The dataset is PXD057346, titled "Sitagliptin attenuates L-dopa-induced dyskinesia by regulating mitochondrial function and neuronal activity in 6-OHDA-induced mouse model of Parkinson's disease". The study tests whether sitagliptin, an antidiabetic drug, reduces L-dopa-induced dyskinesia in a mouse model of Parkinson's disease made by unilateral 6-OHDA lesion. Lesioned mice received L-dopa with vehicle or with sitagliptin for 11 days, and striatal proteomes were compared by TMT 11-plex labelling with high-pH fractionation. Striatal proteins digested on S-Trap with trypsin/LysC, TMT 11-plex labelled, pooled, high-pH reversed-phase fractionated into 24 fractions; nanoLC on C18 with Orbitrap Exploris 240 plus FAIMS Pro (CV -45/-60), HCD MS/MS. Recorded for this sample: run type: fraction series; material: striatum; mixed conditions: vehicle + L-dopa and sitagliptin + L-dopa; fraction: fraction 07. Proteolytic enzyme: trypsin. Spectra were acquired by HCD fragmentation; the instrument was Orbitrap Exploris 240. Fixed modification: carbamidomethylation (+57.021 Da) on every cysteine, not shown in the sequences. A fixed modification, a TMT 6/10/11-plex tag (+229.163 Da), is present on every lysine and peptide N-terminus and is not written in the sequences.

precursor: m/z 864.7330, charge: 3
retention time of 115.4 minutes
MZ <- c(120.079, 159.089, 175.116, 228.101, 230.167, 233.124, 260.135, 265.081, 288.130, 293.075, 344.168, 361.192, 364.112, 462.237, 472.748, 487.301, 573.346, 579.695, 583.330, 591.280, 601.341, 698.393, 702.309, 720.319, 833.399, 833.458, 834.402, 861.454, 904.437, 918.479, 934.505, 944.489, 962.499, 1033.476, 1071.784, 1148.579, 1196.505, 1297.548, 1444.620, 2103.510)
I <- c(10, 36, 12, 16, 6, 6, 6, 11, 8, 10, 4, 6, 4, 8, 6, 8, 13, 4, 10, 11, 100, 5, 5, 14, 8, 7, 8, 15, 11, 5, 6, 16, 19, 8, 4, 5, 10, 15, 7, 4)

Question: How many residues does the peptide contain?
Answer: 19 residues.

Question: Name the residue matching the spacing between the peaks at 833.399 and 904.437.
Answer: The residue matching the gap of 71.038 is alanine (A), residue mass 71.037.

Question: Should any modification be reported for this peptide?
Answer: Yes, record dioxidation on M11.

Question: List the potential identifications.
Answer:
1. VASNPYTWFTM(diox)EALEETWR, fairly high

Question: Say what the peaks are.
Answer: 175.116 [y1] | 361.192 [y2] | 462.237 [y3] | 591.280 [y4] | 720.319 [y5] | 833.399 [y6] | 904.437 [y7] | 1033.476 [y8] | 1196.505 [y9] | 1297.548 [y10] | 1444.620 [y11] | 487.301 [b3] | 601.341 [b4] | 698.393 [b5] | 861.454 [b6] | 962.499 [b7] | 1148.579 [b8] | 344.168 [y2-17] | 702.309 [y5-18] | 583.330 [b4-18] | 944.489 [b7-18] | 573.346 [a4] | 833.458 [a6] | 934.505 [a7] | 260.135 [int(TW-28)] | 265.081 [int(TM(diox))] | 288.130 [int(TW)] | 293.075 [int(M(diox)E)] | 364.112 [int(M(diox)EA)] | 120.079 [immonium F] | 159.089 [immonium W] | 230.167 [intact tag] | 834.402 [y6 isotope]

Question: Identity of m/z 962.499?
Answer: m/z 962.499 represents b7, namely the first 7 residues (VASNPYT), charge 1+.

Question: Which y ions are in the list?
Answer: y1, y2, y3, y4, y5, y6, y7, y8, y9, y10 and y11.